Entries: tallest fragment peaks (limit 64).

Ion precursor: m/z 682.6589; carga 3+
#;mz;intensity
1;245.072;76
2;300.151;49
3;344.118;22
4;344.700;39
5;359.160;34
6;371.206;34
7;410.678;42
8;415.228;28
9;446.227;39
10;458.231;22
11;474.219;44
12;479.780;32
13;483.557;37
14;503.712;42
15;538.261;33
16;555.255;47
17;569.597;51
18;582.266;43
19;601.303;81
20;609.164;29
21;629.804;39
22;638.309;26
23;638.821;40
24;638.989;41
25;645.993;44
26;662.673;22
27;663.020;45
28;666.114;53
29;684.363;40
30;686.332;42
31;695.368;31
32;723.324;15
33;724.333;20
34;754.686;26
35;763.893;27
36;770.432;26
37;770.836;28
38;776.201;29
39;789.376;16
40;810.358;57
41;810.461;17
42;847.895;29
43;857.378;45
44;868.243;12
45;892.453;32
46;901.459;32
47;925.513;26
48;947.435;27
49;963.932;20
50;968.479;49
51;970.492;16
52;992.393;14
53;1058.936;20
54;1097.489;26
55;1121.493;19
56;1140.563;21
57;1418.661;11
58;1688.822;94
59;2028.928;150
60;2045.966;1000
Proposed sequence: DELYHIISQHSGQSFER
Match confidence: 90%
Next best: nothing close
Error: -2.6 ppm
Share of listed intensity explained: 48%
Bond coverage: 6 of 16
Protein match: ATP-dependent Clp protease proteolytic subunit (clpP, A0A1M6RHV8)
Protein's organism: Flavobacterium johnsoniae
Observed mass: 2044.955 Da
Peaks accounted for: 2045.966 [parent], 1688.822 [y14], 601.303 [y15+++], 810.358 [y7], 474.219 [y8++], 686.332 [y12-NH3++], 629.804 [y11-NH3++], 538.261 [y4], 892.453 [y15-H2O++], 901.459 [y15++], 947.435 [y8], 638.309 [y11++], 789.376 [b14-H2O++]

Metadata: The origin of the sample is Flavobacterium johnsoniae. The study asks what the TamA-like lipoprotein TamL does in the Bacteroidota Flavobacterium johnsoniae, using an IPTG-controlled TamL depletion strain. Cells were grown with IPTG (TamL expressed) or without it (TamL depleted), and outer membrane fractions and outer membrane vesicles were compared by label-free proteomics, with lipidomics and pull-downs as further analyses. Protein cleavage by trypsin. Note that the instrument was timsTOF Pro.